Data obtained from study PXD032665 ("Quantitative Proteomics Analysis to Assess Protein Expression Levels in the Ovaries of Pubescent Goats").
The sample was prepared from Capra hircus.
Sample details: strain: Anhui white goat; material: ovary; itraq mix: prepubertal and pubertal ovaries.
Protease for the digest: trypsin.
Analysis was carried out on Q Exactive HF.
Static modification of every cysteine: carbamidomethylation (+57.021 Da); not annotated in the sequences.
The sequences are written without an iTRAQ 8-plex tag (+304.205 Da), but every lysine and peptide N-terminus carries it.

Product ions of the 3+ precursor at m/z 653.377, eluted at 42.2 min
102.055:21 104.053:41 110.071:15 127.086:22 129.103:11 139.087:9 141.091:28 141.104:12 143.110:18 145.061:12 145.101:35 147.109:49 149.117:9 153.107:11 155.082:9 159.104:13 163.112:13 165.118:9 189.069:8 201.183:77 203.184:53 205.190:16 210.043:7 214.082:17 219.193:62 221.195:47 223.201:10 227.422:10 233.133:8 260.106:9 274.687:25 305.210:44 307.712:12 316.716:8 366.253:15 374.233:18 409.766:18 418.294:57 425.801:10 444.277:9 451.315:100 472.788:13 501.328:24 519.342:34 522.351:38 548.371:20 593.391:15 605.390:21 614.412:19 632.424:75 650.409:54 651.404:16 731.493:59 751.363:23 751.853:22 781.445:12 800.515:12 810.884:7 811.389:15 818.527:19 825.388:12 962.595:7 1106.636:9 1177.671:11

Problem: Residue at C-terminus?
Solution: That is lysine (K).

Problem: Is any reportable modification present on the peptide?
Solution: No.

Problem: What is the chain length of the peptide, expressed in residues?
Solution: A total of 15 residues.

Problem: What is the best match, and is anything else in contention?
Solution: {"ITLVSSGSGAMGAAK": "secure"}

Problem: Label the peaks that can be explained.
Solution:
| m/z | ion |
|---|---|
| 451.315 | y1+ |
| 522.351 | y2+ |
| 593.391 | y3+ |
| 650.409 | y4+ |
| 781.445 | y5+ |
| 418.294 | b1+ |
| 519.342 | b2+ |
| 632.424 | b3+ |
| 731.493 | b4+ |
| 818.527 | b5+ |
| 1106.636 | b9+ |
| 1177.671 | b10+ |
| 501.328 | b2-H2O+ |
| 614.412 | b3-H2O+ |
| 800.515 | b5-H2O+ |
| 260.106 | int. GAM |
| 104.053 | M immonium |
| 305.210 | whole tag |

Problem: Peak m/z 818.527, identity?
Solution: mz=818.527; ion=b5+; description=the first 5 residues (ITLVS), charge 1+

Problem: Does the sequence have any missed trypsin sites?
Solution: None.

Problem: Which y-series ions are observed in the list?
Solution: y1, y2, y3, y4 and y5.

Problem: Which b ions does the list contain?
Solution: b1, b2, b3, b4, b5, b9 and b10.